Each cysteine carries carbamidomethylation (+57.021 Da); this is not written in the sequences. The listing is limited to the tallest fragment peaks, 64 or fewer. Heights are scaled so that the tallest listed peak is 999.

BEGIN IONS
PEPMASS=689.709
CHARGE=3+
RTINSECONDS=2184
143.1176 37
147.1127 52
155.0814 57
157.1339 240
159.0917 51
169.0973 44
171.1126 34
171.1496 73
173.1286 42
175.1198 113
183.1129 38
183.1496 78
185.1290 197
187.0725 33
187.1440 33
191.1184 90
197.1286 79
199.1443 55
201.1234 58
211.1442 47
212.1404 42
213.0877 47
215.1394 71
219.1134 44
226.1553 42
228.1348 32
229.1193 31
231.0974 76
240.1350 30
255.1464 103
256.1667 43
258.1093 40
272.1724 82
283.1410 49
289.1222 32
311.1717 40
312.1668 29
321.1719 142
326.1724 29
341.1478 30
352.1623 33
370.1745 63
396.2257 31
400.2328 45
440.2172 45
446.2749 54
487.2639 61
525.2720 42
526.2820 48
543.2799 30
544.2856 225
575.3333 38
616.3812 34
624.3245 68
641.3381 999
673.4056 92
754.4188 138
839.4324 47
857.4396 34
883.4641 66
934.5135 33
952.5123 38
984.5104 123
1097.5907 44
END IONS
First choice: ALAGETVQSLLTELPGSGAPR (high)
Mods: none; Calculated monoisotopic mass: 2066.1008 Da; Intensity explained: 75%; Bond coverage: 14 of 20; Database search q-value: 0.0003; Precursor neutral mass: 2066.105 Da
Fragment assignments:
y1	175.1198
y2	272.1724
y4	400.2328
y5	487.2639
y6	544.2856
y7	641.3381
y7^2	321.1719
y8	754.4188
y9	883.4641
y10	984.5104
y11	1097.5907
b2	185.1290
b3	256.1667
b6	543.2799
b9	857.4396
y2-NH3	255.1464
y7-H2O^2	312.1668
b6-H2O	525.2720
b9-H2O	839.4324
b10-H2O	952.5123
a2	157.1339
int(PG)	155.0814
int(AP)	169.0973
int(TV-CO)	173.1286
int(TV-H2O)	183.1129
int(LP-CO)	183.1496
int(GE)	187.0725
int(LT-CO)	187.1440
int(LT-H2O)	197.1286
int(TV)	201.1234
int(LP)	211.1442
int(ET-H2O)	213.0877
int(LT)	215.1394
int(VQ)	228.1348
int(ET)	231.0974
int(AGE)	258.1093
int(PGSGA)	370.1745

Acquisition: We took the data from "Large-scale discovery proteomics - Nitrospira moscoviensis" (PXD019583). organism=Nitrospira moscoviensis. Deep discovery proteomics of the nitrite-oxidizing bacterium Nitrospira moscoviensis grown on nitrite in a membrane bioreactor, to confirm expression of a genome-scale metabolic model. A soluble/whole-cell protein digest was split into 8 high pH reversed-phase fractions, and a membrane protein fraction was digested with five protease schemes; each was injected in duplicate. The sample: strain: M-1; genome: NZ_CP011801.1; material: cells; medium: NOB mineral salts medium with nitrite; setting: membrane bioreactor, steady state; extract: membrane protein fraction (DDM solubilised). The protease used was trypsin. Which instrument? Q Exactive.